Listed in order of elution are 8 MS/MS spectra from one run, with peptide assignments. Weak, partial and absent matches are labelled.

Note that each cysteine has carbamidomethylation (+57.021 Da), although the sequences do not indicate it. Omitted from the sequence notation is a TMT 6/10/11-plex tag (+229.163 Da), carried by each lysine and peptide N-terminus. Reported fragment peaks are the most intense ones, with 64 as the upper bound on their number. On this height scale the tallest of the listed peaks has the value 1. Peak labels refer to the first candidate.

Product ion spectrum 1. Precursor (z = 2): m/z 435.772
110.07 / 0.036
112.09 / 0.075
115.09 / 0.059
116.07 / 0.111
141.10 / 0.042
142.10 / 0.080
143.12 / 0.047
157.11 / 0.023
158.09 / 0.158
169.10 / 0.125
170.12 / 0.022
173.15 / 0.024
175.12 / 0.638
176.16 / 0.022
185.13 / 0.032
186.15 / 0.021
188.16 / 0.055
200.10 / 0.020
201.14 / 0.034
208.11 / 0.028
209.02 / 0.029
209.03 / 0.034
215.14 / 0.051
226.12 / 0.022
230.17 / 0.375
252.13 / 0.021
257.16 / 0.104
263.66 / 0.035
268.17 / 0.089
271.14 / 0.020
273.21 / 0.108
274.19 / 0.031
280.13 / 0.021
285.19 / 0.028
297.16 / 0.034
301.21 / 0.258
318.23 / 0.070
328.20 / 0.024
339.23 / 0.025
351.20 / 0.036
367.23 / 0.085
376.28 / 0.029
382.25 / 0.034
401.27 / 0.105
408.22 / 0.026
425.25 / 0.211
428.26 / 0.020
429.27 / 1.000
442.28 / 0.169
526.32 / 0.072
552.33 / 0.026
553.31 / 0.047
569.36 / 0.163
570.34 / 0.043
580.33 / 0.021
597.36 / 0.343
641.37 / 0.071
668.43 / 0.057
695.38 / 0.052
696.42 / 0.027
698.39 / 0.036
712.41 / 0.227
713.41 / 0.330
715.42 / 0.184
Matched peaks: {"y1": 175.12, "y4": 442.28, "y5++": 257.16, "y6": 570.34, "b1": 301.21, "b3": 429.27, "b4": 526.32, "b6": 696.42, "y1-H2O": 157.11, "y1-NH3": 158.09, "y3-NH3": 328.20, "y4-NH3": 425.25, "y6-NH3": 553.31, "a1": 273.21, "a3": 401.27, "a6": 668.43, "AP-CO internal": 141.10, "AP internal": 169.10, "GAP internal": 226.12, "PLG internal": 268.17, "R-NH3 immonium": 112.09, "intact tag": 230.17}
Potential peptides:
1. AGAPLGR (75%)

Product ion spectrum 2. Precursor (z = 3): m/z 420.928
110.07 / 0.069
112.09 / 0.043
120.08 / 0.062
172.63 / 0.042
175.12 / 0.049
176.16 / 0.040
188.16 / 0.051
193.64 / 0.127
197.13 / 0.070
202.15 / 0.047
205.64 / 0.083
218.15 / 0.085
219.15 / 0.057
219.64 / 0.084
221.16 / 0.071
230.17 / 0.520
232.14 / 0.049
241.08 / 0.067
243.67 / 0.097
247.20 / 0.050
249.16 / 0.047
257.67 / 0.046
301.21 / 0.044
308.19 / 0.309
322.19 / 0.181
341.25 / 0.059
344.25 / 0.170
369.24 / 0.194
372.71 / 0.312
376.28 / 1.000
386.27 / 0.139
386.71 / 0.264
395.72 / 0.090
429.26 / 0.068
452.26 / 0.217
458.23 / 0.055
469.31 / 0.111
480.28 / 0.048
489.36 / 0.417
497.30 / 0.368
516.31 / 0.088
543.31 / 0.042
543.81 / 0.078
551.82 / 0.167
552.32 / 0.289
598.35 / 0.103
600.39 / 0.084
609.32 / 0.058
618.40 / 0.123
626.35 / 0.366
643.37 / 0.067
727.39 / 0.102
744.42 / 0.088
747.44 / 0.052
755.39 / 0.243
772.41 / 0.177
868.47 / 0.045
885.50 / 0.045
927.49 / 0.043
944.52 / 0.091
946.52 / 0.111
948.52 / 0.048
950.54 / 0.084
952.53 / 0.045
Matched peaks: {"y1": 376.28, "y2": 489.36, "y3": 618.40, "b4": 643.37, "b4++": 322.19, "b5": 772.41, "b5++": 386.71, "b6": 885.50, "y3-H2O": 600.39, "b4-NH3": 626.35, "b5-NH3": 755.39, "b6-NH3": 868.47, "a5": 744.42, "R-NH3 immonium": 112.09, "intact tag": 230.17}
Potential peptides:
1. GREAELK (20%)
2. RGEAELK (10%)
The peaks leave doubt about the order of one residue pair.

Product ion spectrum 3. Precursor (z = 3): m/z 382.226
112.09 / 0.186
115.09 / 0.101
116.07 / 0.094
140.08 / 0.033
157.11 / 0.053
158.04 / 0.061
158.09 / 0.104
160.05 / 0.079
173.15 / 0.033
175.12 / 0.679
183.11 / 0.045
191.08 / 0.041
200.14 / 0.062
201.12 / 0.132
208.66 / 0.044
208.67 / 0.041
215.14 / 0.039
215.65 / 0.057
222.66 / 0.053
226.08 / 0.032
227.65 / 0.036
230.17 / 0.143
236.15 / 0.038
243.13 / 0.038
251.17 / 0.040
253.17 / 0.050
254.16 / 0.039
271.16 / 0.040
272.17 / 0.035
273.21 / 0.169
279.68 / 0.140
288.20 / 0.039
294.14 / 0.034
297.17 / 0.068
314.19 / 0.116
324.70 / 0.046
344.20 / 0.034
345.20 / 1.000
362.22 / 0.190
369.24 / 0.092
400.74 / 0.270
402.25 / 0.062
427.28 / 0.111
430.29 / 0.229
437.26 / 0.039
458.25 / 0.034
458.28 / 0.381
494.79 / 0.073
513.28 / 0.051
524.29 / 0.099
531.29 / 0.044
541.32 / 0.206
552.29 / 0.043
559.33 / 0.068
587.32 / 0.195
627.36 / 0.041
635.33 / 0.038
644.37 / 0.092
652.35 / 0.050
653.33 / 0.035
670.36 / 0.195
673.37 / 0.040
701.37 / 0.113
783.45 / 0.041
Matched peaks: {"y1": 175.12, "y3++": 222.66, "y4++": 279.68, "y5++": 344.20, "y6++": 400.74, "b1": 345.20, "b2": 458.28, "b3": 587.32, "b4": 701.37, "y1-H2O": 157.11, "y1-NH3": 158.09, "y2-NH3": 314.19, "y3-NH3": 427.28, "y4-NH3": 541.32, "y4-NH3++": 271.16, "y5-NH3": 670.36, "y6-NH3": 783.45, "a2": 430.29, "a3": 559.33, "a4": 673.37, "IE-CO internal": 215.14, "IE internal": 243.13, "ENLR internal": 513.28, "R-NH3 immonium": 112.09, "intact tag": 230.17}
Potential peptides:
1. DIENLRR (99%)

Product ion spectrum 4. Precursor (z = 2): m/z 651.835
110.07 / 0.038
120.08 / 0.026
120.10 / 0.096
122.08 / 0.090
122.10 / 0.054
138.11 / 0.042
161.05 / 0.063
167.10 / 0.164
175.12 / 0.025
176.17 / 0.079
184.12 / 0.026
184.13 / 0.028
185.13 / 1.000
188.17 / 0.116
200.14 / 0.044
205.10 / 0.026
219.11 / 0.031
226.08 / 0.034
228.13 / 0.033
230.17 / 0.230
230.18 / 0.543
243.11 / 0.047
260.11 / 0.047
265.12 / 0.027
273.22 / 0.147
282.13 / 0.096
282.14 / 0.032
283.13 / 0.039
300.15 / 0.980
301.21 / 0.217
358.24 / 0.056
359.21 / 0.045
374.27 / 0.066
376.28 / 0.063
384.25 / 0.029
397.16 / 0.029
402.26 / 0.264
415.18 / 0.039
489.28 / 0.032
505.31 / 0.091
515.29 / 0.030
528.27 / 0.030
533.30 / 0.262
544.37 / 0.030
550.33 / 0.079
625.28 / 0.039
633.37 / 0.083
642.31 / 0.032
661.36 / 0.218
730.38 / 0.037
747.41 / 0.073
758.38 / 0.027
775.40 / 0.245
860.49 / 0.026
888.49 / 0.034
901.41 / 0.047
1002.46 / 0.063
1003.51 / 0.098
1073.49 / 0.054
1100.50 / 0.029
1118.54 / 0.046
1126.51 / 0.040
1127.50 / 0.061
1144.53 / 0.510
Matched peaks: none made
Potential peptides: unidentified

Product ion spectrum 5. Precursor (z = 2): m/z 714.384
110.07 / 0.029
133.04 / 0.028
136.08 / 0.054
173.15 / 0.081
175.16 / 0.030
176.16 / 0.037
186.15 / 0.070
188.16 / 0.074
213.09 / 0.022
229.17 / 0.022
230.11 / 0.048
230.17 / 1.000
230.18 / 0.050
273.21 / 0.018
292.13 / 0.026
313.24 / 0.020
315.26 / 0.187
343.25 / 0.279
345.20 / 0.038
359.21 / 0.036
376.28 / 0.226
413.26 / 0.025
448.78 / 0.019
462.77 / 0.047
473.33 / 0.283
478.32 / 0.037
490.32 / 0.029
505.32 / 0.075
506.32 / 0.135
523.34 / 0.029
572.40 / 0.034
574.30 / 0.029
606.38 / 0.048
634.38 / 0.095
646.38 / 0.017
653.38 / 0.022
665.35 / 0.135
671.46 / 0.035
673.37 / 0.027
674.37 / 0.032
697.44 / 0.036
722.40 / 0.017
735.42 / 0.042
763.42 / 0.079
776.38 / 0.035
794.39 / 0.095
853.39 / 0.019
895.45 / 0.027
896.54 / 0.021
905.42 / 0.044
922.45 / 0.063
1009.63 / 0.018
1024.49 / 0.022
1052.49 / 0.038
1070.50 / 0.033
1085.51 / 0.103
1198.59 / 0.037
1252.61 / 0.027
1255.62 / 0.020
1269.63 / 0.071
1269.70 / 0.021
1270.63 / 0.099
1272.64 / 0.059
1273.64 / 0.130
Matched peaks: {"y1": 376.28, "y2": 505.32, "y3": 665.35, "y4": 794.39, "y5": 922.45, "y6": 1085.51, "b1": 343.25, "b2": 506.32, "b3": 634.38, "b4": 763.42, "b6": 1052.49, "y4-H2O": 776.38, "a1": 315.26, "a2": 478.32, "a3": 606.38, "a4": 735.42, "a6": 1024.49, "C(cam) immonium": 133.04, "Y immonium": 136.08, "intact tag": 230.17}
Potential peptides:
1. LYQECEK (99%)
Probably mixed in: EGGTVVYGGK [z=2] - y3 490.32, b4 574.30, y4 653.38, b5 673.37

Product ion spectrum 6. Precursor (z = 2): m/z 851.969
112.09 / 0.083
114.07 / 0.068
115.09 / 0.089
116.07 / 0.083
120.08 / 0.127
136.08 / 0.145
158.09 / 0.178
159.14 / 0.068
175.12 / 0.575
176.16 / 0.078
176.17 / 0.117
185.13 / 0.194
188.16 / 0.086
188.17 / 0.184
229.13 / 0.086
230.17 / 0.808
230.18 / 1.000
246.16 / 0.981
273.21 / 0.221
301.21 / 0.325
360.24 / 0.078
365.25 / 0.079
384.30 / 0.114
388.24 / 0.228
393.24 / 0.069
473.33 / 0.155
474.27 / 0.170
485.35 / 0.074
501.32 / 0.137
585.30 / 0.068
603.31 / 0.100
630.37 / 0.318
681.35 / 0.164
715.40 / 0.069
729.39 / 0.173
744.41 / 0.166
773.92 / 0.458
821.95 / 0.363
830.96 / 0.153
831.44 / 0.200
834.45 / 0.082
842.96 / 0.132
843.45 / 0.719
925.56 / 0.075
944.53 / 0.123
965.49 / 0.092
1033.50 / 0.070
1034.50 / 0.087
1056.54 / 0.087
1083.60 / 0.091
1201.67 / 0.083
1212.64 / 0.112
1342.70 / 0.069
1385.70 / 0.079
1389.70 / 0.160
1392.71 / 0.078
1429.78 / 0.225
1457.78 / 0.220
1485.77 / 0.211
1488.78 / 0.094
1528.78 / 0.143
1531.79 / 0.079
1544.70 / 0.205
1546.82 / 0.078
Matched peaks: {"y1": 175.12, "y2": 246.16, "y4": 474.27, "y5": 603.31, "b1": 301.21, "b2": 388.24, "b3": 501.32, "b4": 630.37, "b5": 744.41, "b6": 831.44, "b7": 944.53, "b11": 1457.78, "b11++": 729.39, "y1-NH3": 158.09, "y2-NH3": 229.13, "y5-H2O": 585.30, "y9-NH3": 1056.54, "y12-NH3": 1385.70, "b8-NH3": 1083.60, "b9-NH3": 1212.64, "a1": 273.21, "a2": 360.24, "a3": 473.33, "a11": 1429.78, "parent-H2O++": 842.96, "parent-NH3++": 843.45, "R-NH3 immonium": 112.09, "intact tag": 230.17}
Potential peptides:
1. ASLENSLREVEAR (99%)

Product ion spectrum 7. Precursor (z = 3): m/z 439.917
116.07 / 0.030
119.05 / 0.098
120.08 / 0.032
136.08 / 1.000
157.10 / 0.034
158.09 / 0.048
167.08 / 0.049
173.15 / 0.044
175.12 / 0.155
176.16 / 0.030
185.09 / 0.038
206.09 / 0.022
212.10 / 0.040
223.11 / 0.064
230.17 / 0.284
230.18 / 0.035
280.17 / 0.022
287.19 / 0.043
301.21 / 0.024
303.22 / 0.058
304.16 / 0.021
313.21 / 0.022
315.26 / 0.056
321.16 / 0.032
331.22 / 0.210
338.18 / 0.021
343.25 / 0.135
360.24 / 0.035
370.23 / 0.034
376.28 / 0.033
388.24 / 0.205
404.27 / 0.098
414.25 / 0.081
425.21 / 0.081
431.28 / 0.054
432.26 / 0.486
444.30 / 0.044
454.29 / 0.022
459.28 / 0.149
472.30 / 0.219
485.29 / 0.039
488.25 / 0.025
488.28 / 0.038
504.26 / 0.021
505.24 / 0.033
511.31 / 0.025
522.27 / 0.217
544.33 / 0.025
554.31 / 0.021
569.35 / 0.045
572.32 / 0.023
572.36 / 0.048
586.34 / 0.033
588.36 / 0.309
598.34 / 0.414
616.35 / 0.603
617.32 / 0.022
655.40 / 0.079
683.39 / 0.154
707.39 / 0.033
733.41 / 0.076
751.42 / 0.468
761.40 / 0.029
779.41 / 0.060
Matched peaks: {"y1": 175.12, "y2": 338.18, "y3": 425.21, "y4": 522.27, "b1": 343.25, "b2": 472.30, "b3": 569.35, "b4": 683.39, "y1-NH3": 158.09, "y2-NH3": 321.16, "y4-H2O": 504.26, "y4-NH3": 505.24, "b2-H2O": 454.29, "a1": 315.26, "a2": 444.30, "a4": 655.40, "Y immonium": 136.08, "intact tag": 230.17}
Potential peptides:
1. IEPNLPSYR (99%)

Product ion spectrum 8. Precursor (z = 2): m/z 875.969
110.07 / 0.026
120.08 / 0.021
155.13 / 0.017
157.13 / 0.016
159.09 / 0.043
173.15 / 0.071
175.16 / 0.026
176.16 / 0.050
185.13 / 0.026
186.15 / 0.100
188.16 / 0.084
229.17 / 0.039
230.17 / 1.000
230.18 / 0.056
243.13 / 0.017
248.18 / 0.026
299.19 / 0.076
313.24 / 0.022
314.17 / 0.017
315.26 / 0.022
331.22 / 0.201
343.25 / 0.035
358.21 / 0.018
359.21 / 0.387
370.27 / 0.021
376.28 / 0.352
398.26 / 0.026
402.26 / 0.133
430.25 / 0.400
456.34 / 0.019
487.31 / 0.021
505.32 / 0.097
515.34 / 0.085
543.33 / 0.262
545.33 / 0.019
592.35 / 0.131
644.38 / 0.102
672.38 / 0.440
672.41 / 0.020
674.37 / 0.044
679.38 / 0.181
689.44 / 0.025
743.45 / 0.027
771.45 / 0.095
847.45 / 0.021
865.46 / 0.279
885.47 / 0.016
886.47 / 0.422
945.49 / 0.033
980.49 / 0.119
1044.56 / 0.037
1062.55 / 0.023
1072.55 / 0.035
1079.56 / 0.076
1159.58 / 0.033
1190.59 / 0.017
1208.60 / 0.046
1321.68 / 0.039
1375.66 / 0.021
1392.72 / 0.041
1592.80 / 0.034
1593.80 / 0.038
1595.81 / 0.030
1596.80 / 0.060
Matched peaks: {"y1": 376.28, "y2": 505.32, "y3": 592.35, "y4": 679.38, "y5": 865.46, "y6": 980.49, "y7": 1079.56, "y8": 1208.60, "y9": 1321.68, "y10": 1392.72, "b1": 359.21, "b2": 430.25, "b3": 543.33, "b4": 672.38, "b5": 771.45, "b6": 886.47, "b7": 1072.55, "b8": 1159.58, "b10": 1375.66, "y2-H2O": 487.31, "y5-H2O": 847.45, "y8-H2O": 1190.59, "a1": 331.22, "a2": 402.26, "a3": 515.34, "a4": 644.38, "a5": 743.45, "a7": 1044.56, "AL-CO internal": 157.13, "AL internal": 185.13, "LE internal": 243.13, "ALE internal": 314.17, "W immonium": 159.09, "intact tag": 230.17}
Potential peptides:
1. EALEVDWSSEK (99%)

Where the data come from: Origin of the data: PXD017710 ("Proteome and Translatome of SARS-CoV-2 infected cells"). The sample is from Homo sapiens. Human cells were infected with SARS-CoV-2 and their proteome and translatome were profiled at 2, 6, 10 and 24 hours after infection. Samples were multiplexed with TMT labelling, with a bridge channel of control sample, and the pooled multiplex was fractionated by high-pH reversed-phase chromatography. Recorded for this sample: run type: fraction series; material: cells; fraction: 3. Digestion of the proteins employed trypsin. Mass spectrometer Q Exactive HF, fragmentation HCD.